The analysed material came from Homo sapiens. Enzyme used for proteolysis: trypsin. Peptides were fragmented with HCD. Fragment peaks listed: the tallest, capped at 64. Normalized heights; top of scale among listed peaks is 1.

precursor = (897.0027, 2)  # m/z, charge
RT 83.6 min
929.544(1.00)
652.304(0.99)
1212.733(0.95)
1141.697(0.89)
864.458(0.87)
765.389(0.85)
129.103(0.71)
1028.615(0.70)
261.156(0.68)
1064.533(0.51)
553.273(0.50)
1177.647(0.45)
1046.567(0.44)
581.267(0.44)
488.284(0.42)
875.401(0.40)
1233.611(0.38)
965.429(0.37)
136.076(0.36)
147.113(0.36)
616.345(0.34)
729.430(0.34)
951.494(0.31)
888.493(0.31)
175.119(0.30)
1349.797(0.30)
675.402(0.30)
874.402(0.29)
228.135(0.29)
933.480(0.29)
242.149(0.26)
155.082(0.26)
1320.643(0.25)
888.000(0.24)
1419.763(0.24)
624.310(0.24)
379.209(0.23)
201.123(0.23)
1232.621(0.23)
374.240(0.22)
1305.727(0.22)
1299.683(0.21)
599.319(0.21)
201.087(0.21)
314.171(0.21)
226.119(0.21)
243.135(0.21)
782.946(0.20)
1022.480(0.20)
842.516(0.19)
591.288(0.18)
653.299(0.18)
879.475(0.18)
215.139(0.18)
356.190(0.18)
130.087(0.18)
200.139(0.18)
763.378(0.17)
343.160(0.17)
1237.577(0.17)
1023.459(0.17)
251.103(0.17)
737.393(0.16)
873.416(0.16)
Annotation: y1 at 147.11; y2 at 261.16; y3 at 374.24; y4 at 488.28; y5 at 616.35; y6 at 729.43; y7 at 842.52; y8 at 929.54; y9 at 1028.62; y10 at 1141.70; y11 at 1212.73; y12 at 1349.80; y12²⁺ at 675.40; y14²⁺ at 782.95; b3 at 343.16; b5 at 581.27; b6 at 652.30; b7 at 765.39; b8 at 864.46; b9 at 951.49; b11 at 1177.65; b12 at 1305.73; b13 at 1419.76; y1-H2O at 129.10; y1-NH3 at 130.09; y5-NH3 at 599.32; b9-H2O at 933.48; b10-H2O at 1046.57; a2 at 201.12; a5 at 553.27; a6 at 624.31; a7 at 737.39; precursor-H2O²⁺ at 888.00; precursor-NH3²⁺ at 888.49; int(NL-CO) at 200.14; int(NL) at 228.14; int(LQ) at 242.15
First choice: IN(deam)NTHALVSLLQNLNK (toss-up, 50%) or INN(deam)THALVSLLQNLNK (toss-up, 45%)
Localization is not certain.
From protein: Cadherin-13 (CDH13, P55290) | Observed mass: 1791.991 Da